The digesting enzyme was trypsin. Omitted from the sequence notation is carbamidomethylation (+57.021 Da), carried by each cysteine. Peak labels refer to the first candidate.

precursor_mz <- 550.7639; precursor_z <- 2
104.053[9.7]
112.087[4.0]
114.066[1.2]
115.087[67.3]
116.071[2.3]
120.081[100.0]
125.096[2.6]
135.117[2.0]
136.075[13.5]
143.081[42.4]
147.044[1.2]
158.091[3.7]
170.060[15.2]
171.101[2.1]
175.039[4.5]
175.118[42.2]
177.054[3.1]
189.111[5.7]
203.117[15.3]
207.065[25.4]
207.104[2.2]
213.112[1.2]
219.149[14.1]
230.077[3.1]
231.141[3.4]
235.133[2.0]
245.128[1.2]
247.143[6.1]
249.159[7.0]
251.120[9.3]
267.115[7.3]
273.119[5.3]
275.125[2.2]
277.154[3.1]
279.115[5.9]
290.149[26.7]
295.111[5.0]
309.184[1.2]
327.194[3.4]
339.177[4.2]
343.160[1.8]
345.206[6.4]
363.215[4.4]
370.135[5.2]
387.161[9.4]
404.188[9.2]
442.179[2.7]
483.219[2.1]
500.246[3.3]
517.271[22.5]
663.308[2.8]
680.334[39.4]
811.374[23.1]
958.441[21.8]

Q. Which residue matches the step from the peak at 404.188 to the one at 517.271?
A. That is a gap of 113.083, so it matches leucine or isoleucine (L/I) (residue mass 113.084).

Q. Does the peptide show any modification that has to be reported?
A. Reportable modification: yes; carbamylation on the N-terminus.

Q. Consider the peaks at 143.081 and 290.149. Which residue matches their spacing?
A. The gap comes to 147.068. The residue that fits is phenylalanine (F), residue mass 147.068.

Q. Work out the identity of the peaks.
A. {"175.118": "y1 +R", "404.188": "y3 +ND", "517.271": "y4 +L", "680.334": "y5 +Y", "958.441": "y7 +FM", "143.081": "b1 +(+43.01)-V", "290.149": "b2 +F", "811.374": "b6", "158.091": "y1-NH3", "273.119": "y2-NH3", "387.161": "y3-NH3", "500.246": "y4-NH3", "663.308": "y5-NH3", "115.087": "a1", "230.077": "int. ND", "249.159": "int. YL-CO", "251.120": "int. FM-CO", "267.115": "int. MY-CO", "277.154": "int. YL", "279.115": "int. FM", "295.111": "int. MY", "343.160": "int. LND", "442.179": "int. FMY", "104.053": "imm. M", "112.087": "imm. R-NH3", "120.081": "imm. F", "136.075": "imm. Y"}

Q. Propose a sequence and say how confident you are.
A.
- (+43.01)-VFMYLNDR	90%

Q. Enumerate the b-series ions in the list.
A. b1, b2 and b6.

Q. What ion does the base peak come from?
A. m/z 120.081, ion imm. F, the immonium ion of phenylalanine.

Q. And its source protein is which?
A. Uromodulin (Umod, P27590), residues 360 to 367; number of other genes with the same peptide: 1.